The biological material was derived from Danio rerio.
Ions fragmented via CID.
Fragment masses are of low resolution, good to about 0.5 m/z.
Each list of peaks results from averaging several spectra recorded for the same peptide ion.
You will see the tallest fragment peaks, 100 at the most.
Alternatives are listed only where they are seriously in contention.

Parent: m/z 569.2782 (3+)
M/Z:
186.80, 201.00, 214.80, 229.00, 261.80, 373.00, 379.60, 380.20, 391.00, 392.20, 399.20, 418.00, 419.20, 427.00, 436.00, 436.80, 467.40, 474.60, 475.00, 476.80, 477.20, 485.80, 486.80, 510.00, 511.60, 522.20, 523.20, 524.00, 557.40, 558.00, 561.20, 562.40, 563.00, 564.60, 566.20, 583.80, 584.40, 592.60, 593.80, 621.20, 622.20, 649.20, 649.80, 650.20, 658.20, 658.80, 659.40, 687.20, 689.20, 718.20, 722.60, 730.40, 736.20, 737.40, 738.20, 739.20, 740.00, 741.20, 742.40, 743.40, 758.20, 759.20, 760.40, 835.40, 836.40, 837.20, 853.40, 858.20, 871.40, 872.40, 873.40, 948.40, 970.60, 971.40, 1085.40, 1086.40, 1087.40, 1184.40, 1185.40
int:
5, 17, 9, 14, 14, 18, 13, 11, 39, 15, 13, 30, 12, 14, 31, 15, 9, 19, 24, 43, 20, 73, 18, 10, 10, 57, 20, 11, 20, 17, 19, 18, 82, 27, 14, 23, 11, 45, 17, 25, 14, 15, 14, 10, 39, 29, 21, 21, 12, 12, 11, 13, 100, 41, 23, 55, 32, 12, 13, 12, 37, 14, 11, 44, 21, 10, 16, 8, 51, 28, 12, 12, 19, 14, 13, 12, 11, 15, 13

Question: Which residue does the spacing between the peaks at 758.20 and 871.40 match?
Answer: gap=113.20; residue=leucine or isoleucine (L/I); residue mass=113.08

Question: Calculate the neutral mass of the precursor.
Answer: Subtract 1.00728 from the m/z and multiply the result by 3: 1704.813 Da.

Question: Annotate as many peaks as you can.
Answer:
391.00  y3
522.20  y4
621.20  y5
736.20  y6
835.40  y7
418.00  y7(2+)
948.40  y8
475.00  y8(2+)
689.20  y12(2+)
739.20  y13(2+)
229.00  b2
687.20  b6
758.20  b7
379.60  b7(2+)
871.40  b8
436.00  b8(2+)
970.60  b9
485.80  b9(2+)
1085.40  b10
1184.40  b11
592.60  b11(2+)
658.20  b12(2+)
186.80  y3-H2O(2+)
718.20  y6-H2O
476.80  b9-H2O(2+)
201.00  a2
261.80  y4(2+) or y2
427.00  b4-H2O or b8-H2O(2+)
523.20  y4 isotope
759.20  b7 isotope
836.40  y7 isotope
872.40  b8 isotope
971.40  b9 isotope
1185.40  b11 isotope

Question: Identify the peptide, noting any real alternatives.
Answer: {"DLTDELALVDVMEDK": "firm"}

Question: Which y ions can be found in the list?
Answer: y3, y4, y5, y6, y7, y8, y12 and y13.

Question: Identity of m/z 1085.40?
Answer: At m/z 1085.40 the ion is b10, which denotes the first 10 residues (DLTDELALVD), charge 1+.